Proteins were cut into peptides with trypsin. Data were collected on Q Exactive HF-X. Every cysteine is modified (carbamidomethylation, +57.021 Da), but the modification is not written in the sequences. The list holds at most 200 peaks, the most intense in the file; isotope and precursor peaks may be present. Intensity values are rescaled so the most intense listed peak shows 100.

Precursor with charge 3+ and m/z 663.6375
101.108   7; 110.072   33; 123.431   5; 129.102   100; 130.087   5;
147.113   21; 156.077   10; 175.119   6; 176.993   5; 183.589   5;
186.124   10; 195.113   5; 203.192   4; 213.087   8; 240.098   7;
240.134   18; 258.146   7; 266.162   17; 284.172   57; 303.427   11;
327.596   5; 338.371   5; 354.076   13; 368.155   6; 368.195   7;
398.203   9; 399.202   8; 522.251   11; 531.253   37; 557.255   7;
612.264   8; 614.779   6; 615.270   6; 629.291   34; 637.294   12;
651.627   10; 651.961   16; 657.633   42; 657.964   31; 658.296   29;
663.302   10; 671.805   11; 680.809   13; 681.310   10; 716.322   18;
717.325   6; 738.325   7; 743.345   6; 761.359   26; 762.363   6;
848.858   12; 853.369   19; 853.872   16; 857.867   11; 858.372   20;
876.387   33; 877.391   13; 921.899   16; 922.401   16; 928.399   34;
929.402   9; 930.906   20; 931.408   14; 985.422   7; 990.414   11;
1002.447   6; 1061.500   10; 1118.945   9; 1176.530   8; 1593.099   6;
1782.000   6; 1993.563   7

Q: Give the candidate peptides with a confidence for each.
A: {"KEQQDSPDGKDSFQDHK": "99%"}

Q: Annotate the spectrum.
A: [(129.102, "y1-H2O+"), (284.172, "y2+"), (657.633, "p-H2O+++"), (531.253, "y9++"), (629.291, "b5+"), (928.399, "b8+"), (876.387, "y7+"), (110.072, "immonium H"), (657.964, "p-H2O+++ isotope"), (658.296, "p-H2O+++ 2nd isotope"), (761.359, "y6+"), (147.113, "y1+"), (858.372, "y7-H2O+"), (930.906, "y16++"), (853.369, "b15++"), (716.322, "b6+"), (240.134, "b2-H2O+"), (266.162, "y2-H2O+"), (853.872, "b15++ isotope"), (921.899, "b16++"), (922.401, "b16++ isotope"), (931.408, "y16++ isotope"), (877.391, "y7+ isotope"), (680.809, "y12++"), (637.294, "y11++"), (671.805, "y12-H2O++"), (857.867, "y15-NH3++"), (522.251, "y9-H2O++"), (186.124, "int GK"), (681.310, "y12++ isotope"), (1061.500, "y9+"), (929.402, "b8+ isotope"), (398.203, "int PDGK"), (1176.530, "y10+"), (612.264, "b5-NH3+"), (213.087, "int PD"), (738.325, "y13++"), (101.108, "a1+"), (258.146, "b2+"), (368.195, "b3-H2O+"), (985.422, "b9+"), (717.325, "b6+ isotope"), (743.345, "y6-H2O+"), (614.779, "b11++"), (762.363, "y6+ isotope"), (130.087, "y1-NH3+")]

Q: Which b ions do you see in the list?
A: b2, b5, b6, b8, b9, b11, b15 and b16.